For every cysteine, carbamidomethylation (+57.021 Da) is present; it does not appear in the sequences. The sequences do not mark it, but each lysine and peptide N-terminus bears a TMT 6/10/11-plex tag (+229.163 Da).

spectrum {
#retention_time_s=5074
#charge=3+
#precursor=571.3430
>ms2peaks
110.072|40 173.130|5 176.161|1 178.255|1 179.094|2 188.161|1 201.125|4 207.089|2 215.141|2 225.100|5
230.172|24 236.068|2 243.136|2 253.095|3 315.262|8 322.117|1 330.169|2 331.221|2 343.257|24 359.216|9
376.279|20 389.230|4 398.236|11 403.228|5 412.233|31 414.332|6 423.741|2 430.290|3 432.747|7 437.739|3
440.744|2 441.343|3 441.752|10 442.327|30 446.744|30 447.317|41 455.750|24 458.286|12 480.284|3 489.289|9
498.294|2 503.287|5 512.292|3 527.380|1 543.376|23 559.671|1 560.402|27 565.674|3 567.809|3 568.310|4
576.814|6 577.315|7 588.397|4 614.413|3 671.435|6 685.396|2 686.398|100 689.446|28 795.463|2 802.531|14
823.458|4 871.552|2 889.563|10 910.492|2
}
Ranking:
* EVLDHSLEIAK [confident, 99%]
PTMs: only the fixed ones | Calculated mass: 1710.9922 Da | Precursor error: +8.7 ppm | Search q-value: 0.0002 | Protein match: UspA domain protein (Dhaf_0870, B8FX47) | Position in protein: 65-75 | Species: Desulfitobacterium hafniense | Measured neutral mass: 1711.007 Da
Peak labels:
immonium H	110.072
int(SL-CO)	173.130
int(SL)	201.125
int(HS-H2O)	207.089
int(LE-CO)	215.141
int(HS)	225.100
intact tag	230.172
int(LE)	243.136
int(DH)	253.095
int(SLE)	330.169
a1	331.221
b1	359.216
y1	376.279
b5-H2O^2	403.228
b5^2	412.233
a2	430.290
b6-H2O^2	446.744
y2	447.317
b6^2	455.750
b2	458.286
b7-H2O^2	503.287
b7^2	512.292
a3	543.376
y3	560.402
b8-H2O^2	567.809
b8-H2O^2 iso1	568.310
b8^2	576.814
b8^2 iso1	577.315
y4-H2O	671.435
b4	686.398
y4	689.446
a5	795.463
y5	802.531
b5	823.458
y6-H2O	871.552
y6	889.563
b6	910.492

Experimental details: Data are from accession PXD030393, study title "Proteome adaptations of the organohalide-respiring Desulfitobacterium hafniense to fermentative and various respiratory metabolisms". This one is from Desulfitobacterium hafniense DCB-2. Sample conditions: strain: DCB-2; material: cells; extract: OFF-Gel peptide fraction; fraction: 02. Digested with trypsin. Instrument: Orbitrap Fusion Lumos; fragmentation: HCD.